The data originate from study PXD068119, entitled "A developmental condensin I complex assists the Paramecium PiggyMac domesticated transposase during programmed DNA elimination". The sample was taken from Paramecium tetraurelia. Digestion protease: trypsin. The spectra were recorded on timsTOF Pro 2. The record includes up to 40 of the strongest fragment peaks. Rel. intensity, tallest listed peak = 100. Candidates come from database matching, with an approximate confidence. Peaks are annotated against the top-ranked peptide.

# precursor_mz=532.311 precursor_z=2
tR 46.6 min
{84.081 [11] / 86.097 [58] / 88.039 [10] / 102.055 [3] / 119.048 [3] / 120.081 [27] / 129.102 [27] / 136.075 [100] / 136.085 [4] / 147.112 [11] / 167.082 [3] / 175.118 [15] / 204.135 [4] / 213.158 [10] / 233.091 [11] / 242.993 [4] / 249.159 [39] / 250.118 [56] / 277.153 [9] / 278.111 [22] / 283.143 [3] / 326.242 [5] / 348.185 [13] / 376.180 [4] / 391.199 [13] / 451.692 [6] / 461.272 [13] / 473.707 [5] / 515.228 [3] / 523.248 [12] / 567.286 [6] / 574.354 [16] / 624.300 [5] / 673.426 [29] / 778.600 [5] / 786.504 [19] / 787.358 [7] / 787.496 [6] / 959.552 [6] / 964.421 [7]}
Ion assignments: 84.081 (immonium K-NH3) | 86.097 (immonium L/I) | 129.102 (y1-H2O) | 136.075 (immonium Y) | 147.112 (y1) | 213.158 (IV internal) | 249.159 (YI-CO internal) | 250.118 (a2) | 277.153 (YI internal) | 278.111 (b2) | 326.242 (IVI internal) | 348.185 (y3) | 391.199 (b3) | 461.272 (y4) | 574.354 (y5) | 673.426 (y6) | 786.504 (y7)
Candidate sequences:
1. NYIVIISNK	98%
Calculated monoisotopic mass: 1062.6073 Da | Explained intensity: 74% | Backbone bonds with an ion: 6 of 8 | Neutral mass: 1062.607 Da